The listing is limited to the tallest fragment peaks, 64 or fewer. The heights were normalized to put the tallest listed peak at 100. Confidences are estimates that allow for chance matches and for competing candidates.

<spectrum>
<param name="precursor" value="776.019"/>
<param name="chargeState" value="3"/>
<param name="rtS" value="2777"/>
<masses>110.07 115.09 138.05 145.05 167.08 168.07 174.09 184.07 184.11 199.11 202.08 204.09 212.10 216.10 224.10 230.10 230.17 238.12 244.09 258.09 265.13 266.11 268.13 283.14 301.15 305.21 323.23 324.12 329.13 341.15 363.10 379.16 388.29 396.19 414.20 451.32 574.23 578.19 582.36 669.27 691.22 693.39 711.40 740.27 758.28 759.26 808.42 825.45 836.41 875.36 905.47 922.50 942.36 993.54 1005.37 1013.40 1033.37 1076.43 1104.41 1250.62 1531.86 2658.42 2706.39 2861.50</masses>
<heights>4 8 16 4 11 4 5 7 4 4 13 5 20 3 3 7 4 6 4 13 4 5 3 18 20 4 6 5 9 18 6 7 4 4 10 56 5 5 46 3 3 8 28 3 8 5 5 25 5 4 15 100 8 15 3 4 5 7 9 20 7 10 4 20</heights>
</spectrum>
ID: NSVPTSQC(+57.02)SDPC(+57.02)APNEMK(+304.21)
Est. probability: 99%
Lower-ranked matches: nothing close
Modified residues: carbamidomethylation on C8, carbamidomethylation on C12 and a TMTpro tag on K18
Formula: C87[13C]7H153N25[15N]2O35S3
Monoisotopic mass: 2325.0360 Da
Matched intensity: 71%
Cleavages seen: 9 of 17
Protein: Metabotropic glutamate receptor 3 (Grm3, P31422)
Location: 502-519
Protein's organism: Rattus norvegicus
Precursor neutral mass: 2325.035 Da
Order not shown by the fragments: N1-S2, P4-D10, P11-C12
Peak identities: y5 (922.50), y1 (451.32), y2 (582.36), y3 (711.40), y4 (825.45), b3 (301.15), internal PN (212.10), y8 (1250.62), b3-H2O (283.14), internal PNE (341.15), y6 (993.54), y5-NH3 (905.47), b2 (202.08), internal PC(+57.02) (258.09), internal PTSQ (414.20), internal PC(+57.02)A (329.13), y3-H2O (693.39), b10 (1076.43), internal PC(+57.02)-CO (230.10), b2-H2O (184.07), internal C(+57.02)SD (363.10), a2 (174.09), internal PTSQC(+57.02) (574.23), y4-NH3 (808.42), internal PN-CO (184.11), internal PT (199.11), tag ion (305.21), internal NE (244.09), internal SQ (216.10), internal PC(+57.02)APNE (669.27)

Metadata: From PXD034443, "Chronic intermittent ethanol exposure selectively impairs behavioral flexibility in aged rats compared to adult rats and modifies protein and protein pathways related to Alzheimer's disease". Source organism: Rattus norvegicus. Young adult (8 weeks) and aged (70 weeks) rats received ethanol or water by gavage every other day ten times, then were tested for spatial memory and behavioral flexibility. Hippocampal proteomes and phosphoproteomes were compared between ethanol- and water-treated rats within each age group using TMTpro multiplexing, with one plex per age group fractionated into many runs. Digestion enzyme: trypsin. Data were collected on Q Exactive HF.